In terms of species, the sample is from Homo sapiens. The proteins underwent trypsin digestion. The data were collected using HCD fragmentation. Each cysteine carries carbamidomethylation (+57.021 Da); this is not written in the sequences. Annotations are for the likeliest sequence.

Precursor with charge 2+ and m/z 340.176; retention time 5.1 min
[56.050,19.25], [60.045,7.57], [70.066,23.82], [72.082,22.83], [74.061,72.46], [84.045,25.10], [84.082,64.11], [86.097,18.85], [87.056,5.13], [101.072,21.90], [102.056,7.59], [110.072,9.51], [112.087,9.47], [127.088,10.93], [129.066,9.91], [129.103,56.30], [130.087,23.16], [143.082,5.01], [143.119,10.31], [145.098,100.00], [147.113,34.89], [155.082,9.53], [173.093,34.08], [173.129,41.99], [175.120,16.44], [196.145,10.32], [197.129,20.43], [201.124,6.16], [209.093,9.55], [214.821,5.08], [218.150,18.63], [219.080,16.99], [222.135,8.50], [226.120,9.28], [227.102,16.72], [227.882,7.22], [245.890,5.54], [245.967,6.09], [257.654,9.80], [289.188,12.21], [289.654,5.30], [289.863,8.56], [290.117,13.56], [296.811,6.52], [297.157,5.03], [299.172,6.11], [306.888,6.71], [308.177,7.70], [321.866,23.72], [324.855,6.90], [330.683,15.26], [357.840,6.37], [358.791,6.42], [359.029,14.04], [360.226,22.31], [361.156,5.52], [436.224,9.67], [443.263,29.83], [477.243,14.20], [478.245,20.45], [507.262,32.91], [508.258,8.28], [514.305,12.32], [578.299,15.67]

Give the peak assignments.
147.11 y1+ | 218.15 y2+ | 289.19 y3+ | 360.23 y4+ | 507.26 y5+ | 578.30 y6+ | 289.65 y6++ | 173.09 b2+ | 129.10 y1-H2O+ | 130.09 y1-NH3+ | 201.12 y2-NH3+ | 443.26 y5-CH4SO+ | 514.31 y6-CH4SO+ | 257.65 y6-CH4SO++ | 155.08 b2-H2O+ | 74.06 a1+ | 145.10 a2+ | 308.18 precursor-CH4SO++ | 290.12 internal AM(ox)A | 361.16 internal AM(ox)AA | 84.08 immonium K-NH3

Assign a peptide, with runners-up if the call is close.
1. TAM(ox)AAAK - very strong

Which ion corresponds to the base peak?
For m/z 145.098, the assignment is a2+: the first 2 residues (TA), charge 1+, minus CO.

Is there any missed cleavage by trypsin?
Missed sites: 0.

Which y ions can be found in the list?
y1, y2, y3, y4, y5 and y6.

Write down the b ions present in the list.
b2.